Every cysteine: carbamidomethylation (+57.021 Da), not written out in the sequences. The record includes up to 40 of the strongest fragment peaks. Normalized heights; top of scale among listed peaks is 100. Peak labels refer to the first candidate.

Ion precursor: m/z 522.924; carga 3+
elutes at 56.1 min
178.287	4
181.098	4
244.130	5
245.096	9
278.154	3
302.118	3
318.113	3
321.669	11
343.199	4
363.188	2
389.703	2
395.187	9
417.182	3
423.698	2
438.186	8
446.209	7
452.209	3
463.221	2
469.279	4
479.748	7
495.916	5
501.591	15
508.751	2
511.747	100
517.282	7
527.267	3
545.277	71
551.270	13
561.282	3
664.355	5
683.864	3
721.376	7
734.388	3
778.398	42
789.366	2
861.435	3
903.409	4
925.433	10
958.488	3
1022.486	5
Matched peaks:
- 278.154: y2
- 438.186: y3
- 551.270: y4
- 664.355: y5
- 721.376: y6
- 778.398: y7
- 389.703: y7^2+
- 925.433: y8
- 463.221: y8^2+
- 1022.486: y9
- 511.747: y9^2+
- 561.282: y10^2+
- 244.130: b2
- 446.209: b4
- 545.277: b5
- 321.669: b6^2+
- 789.366: b7
- 395.187: b7^2+
- 423.698: b8^2+
- 903.409: b9
- 452.209: b9^2+
- 508.751: b10^2+
- 861.435: y8-CH4SO
- 958.488: y9-CH4SO
- 479.748: y9-CH4SO^2+
- 527.267: b5-H2O
- 517.282: a5
- 501.591: prec-CH4SO^3+
- 245.096: int(PM(+15.99))
- 302.118: int(PM(+15.99)G)
- 318.113: int(DAM)
- 417.182: int(DAMV)
Rank 1: KDAMVPM(+15.99)GGLLCMK
Probability correct: 0.99
Mods: oxidation on M7 | Formula: C65H115N17O19S4 | Monoisotopic mass: 1565.7438 Da | Intensity explained: 93% | Bonds covered: 10 of 13 | Source protein: Tryptophanase (tnaA, Q8XB34) | Species: Escherichia coli | Order not shown by the fragments: K1-D2, A3-M4, M13-K14

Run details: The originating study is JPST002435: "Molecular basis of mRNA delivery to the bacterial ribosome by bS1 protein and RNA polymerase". Origin (species): Escherichia coli. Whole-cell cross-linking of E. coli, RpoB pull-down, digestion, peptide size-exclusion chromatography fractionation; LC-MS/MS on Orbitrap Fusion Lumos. The sample: fraction: peptide SEC fraction 10. Digestion was done with trypsin. Instrument used: Orbitrap Fusion Lumos. Fragmentation used: HCD.